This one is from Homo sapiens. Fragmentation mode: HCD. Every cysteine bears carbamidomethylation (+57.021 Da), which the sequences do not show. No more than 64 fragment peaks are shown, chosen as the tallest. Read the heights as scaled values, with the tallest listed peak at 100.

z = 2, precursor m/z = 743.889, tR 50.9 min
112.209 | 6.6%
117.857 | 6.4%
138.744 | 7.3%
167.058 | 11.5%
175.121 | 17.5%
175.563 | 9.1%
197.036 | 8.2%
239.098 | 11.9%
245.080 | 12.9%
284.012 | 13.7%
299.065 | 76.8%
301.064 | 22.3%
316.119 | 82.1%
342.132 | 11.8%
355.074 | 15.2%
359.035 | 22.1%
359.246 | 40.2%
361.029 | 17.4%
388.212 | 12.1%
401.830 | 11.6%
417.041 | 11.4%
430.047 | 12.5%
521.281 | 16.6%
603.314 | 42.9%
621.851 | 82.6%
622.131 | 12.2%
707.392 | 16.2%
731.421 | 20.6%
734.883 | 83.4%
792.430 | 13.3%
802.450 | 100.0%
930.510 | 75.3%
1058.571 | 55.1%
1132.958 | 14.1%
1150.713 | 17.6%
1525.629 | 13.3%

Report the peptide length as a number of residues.
13 residues in total.

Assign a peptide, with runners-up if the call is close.
EDALQKAKQ[Deamidated]DLAR (0.90)

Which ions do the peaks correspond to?
802.450 -> y7 | 316.119 -> b3 | 603.314 -> y5 | 359.246 -> y3 | 731.421 -> y6 | 175.121 -> y1 | 245.080 -> b2